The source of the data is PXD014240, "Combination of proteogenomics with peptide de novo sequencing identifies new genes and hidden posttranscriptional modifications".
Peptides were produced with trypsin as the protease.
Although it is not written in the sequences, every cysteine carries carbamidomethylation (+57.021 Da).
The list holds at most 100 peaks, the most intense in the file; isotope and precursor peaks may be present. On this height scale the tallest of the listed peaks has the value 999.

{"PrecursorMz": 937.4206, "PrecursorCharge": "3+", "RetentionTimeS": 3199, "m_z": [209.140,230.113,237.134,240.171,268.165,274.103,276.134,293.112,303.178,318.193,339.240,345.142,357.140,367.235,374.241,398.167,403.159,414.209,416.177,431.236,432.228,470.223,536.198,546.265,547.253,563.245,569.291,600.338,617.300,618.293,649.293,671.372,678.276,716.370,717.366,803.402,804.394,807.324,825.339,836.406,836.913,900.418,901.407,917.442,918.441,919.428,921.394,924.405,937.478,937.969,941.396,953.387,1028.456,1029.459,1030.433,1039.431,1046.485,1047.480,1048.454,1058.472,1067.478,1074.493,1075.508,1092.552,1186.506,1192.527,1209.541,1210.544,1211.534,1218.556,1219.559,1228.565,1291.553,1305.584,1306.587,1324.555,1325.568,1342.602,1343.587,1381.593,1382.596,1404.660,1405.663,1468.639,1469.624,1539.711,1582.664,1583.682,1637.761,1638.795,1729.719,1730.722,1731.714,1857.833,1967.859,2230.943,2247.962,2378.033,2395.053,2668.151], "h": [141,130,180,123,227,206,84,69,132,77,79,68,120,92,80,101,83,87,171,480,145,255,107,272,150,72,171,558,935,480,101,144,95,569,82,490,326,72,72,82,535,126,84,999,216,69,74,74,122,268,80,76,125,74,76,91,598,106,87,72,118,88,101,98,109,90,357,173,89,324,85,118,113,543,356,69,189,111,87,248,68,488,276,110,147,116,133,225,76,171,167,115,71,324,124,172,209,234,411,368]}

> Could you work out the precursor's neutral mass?
With 1.00728 as the proton mass, (m/z − 1.00728) × 3 = 2809.240 Da.

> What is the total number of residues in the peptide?
It contains 25 residues.

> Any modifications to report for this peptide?
None.

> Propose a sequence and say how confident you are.
AASGEFDFQKFNSGDYENSVADQQR (high, 90%)

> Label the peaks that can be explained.
y8 (917.442) | y5 (617.300) | y9 (1046.485) | y6 (716.370) | y7 (803.402) | y3 (431.236) | y20 (2395.053) | y23 (2668.151) | y10 (1209.541) | y16 (1857.833) | y4 (546.265) | y12 (1381.593) | y20-NH3 (2378.033) | b15-H2O (1583.682) | y8 isotope (918.441) | y19 (2247.962) | int(SGE) (274.103) | b12-NH3 (1325.568) | y10 isotope (1210.544) | y19-NH3 (2230.943) | b5 (416.177) | y15 (1729.719) | b14-NH3 (1469.624) | y14 (1582.664) | y2 (303.178) | b3 (230.113) | y8-NH3 (900.418) | y17-H2O (1967.859) | b11 (1228.565) | y15 isotope (1730.722) | b12 (1342.602) | y13 (1468.639) | y9 isotope (1047.480) | b5-H2O (398.167) | b7 (678.276) | b19-NH3(2+) (1039.431) | y10-NH3 (1192.527) | y3-NH3 (414.209) | int(FQ) (276.134) | b9 (953.387) | b8 (825.339) | y18-NH3(2+) (1058.472) | b8-H2O (807.324) | b6 (563.245) | y15 2nd isotope (1731.714) | int(YE) (293.112) | int(ASGE) (345.142) | y12 isotope (1382.596)

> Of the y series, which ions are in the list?
y2, y3, y4, y5, y6, y7, y8, y9, y10, y12, y13, y14, y15, y16, y19, y20 and y23.

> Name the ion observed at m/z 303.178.
m/z 303.178: y2, the last 2 residues (QR), charge 1+.

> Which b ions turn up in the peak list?
b3, b5, b6, b7, b8, b9, b11 and b12.